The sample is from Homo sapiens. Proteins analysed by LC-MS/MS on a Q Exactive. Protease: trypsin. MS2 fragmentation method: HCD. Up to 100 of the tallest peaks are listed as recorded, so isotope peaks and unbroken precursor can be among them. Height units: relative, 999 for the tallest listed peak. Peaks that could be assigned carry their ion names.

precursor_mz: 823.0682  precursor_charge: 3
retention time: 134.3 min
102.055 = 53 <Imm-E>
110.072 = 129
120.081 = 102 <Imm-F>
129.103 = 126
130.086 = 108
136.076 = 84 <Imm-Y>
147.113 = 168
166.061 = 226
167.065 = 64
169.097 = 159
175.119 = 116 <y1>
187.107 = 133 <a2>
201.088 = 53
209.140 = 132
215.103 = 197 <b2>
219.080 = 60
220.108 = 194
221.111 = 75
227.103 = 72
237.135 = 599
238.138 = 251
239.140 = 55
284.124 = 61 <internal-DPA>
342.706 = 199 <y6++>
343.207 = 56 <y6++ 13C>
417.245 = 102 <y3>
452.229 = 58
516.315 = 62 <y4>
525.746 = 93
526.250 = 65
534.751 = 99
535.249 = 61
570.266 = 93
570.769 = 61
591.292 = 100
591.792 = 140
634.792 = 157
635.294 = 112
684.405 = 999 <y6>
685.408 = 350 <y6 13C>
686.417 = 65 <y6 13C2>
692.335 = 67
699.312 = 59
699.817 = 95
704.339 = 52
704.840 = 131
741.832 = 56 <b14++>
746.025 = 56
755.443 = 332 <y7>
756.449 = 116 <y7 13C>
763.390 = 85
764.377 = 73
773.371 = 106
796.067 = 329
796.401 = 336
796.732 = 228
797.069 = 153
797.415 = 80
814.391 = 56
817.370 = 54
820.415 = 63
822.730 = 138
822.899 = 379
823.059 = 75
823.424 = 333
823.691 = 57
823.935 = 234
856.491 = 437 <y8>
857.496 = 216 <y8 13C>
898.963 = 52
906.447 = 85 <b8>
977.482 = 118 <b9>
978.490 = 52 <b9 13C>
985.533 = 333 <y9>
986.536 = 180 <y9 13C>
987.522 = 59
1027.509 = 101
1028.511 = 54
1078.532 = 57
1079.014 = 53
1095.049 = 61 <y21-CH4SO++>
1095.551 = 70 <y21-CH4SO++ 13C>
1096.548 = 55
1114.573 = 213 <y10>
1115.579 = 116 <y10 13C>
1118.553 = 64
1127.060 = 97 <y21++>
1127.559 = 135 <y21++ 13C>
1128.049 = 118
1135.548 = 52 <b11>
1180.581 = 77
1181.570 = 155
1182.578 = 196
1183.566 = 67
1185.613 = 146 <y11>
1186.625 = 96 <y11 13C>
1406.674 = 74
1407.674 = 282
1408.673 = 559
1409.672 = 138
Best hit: VDPAGRYFAGTM[Oxidation]AEETAPAVLER (confidence 99%)
Molecular formula: C107H167N29O36S | Precursor mass error: -0.9 ppm | Source protein: Regucalcin (RGN, Q15493) | Residues: 107-129 | Species: Homo sapiens | Observed mass: 2466.183 Da | Stretches of unproven order: V1-D2, P3-F8, G10-T11, P18-A19, L21-E22